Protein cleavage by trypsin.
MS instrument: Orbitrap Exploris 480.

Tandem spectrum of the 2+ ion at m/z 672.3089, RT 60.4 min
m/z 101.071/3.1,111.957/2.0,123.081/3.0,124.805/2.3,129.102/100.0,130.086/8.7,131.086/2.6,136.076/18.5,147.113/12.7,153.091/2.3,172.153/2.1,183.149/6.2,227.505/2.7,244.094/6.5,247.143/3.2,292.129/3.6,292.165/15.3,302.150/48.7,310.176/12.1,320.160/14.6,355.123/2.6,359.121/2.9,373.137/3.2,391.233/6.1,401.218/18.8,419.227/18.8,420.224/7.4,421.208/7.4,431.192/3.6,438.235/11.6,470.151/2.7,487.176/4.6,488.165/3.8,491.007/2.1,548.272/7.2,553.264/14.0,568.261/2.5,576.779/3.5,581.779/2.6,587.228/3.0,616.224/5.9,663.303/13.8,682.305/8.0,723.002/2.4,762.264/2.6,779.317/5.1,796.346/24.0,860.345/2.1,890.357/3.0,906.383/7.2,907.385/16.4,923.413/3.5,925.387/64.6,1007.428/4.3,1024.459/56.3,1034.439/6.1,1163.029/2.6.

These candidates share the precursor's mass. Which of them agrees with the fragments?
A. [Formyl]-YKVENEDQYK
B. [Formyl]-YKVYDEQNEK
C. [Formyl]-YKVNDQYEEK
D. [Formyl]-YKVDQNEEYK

A, peptide [Formyl]-YKVENEDQYK. The number of matched b and y ions is 14 for A, 6 for B, 7 for C and 10 for D.

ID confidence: high
Ion assignments:
y1: 147.113
y2: 310.176
y3: 438.235
y4: 553.264
y5: 682.305
y6: 796.346
y7: 925.387
y8: 1024.459
y9 2+: 576.779
b2: 320.160
b3: 419.227
b4: 548.272
b7: 906.383
b8: 1034.439
y1-H2O: 129.102
y1-NH3: 130.086
y3-H2O: 420.224
y3-NH3: 421.208
y6-NH3: 779.317
y7-H2O: 907.385
y8-NH3: 1007.428
y9-NH3 2+: 568.261
b2-H2O: 302.150
b3-H2O: 401.218
a2: 292.165
a3: 391.233
precursor-H2O 2+: 663.303
internal EN: 244.094
internal QY: 292.129
internal ENE-H2O: 355.123
internal NED: 359.121
internal ENE: 373.137
internal NEDQ: 487.176
internal ENED: 488.165
Q immonium: 101.071
Y immonium: 136.076